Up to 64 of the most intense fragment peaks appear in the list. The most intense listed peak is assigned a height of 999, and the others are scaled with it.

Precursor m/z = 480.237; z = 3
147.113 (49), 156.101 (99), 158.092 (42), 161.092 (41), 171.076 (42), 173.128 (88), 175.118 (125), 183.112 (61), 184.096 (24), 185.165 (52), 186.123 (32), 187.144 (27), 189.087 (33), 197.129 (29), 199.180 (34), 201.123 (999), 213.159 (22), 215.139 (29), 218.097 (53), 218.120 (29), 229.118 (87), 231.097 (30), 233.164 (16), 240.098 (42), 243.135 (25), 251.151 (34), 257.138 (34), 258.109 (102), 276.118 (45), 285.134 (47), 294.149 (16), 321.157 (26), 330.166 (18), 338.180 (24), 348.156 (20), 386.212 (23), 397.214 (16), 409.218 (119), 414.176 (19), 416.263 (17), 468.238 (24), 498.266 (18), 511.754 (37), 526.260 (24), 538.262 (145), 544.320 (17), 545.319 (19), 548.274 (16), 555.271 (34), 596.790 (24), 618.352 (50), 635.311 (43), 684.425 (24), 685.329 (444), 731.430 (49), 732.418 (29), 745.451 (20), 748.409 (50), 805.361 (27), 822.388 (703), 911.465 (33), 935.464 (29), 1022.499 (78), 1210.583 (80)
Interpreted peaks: y1 +R = 175.118, y2 +Y = 338.180, y3 +A = 409.218, y4 +E = 538.262, y5 +F = 685.329, y6 +H = 822.388, y7 +I = 935.464, y7^2 = 468.238, y8 +S = 1022.499, y8^2 = 511.754, y9^2 +S = 555.271, y10 +T = 1210.583, b2 +DI = 229.118, b3 +T = 330.166, y1-NH3 = 158.092, y2-NH3 = 321.157, y6-NH3 = 805.361, y10-H2O^2 = 596.790, a2 = 201.123, internal TS-CO = 161.092, internal TS-H2O = 171.076, internal IT-CO = 187.144, internal TS = 189.087, internal IT-H2O = 197.129, internal IT = 215.139, internal IH = 251.151, internal HF-CO = 257.138, internal TSS-H2O = 258.109, internal TSS = 276.118, internal HF = 285.134, internal FEA = 348.156, internal HFE = 414.176
Best candidate: DITSSIHFEAYR
How sure: 0.99
Close rivals: none
Elemental formula: C64H95N17O21; Theoretical neutral mass: 1437.6888 Da; Source protein: Septin-9 (SEPTIN9, Q9UHD8); Residues: 550-561; Organism: Homo sapiens; Neutral mass: 1437.689 Da

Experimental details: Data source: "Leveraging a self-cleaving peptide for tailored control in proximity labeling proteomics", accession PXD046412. The sample was prepared from Homo sapiens. Sample details: material: cells; extract: streptavidin pull-down of biotinylated proteins. The digesting enzyme was trypsin. The measurements were made on Q Exactive HF. Multiply charged fragments may be listed at their singly charged m/z, since the data were charge-deconvoluted.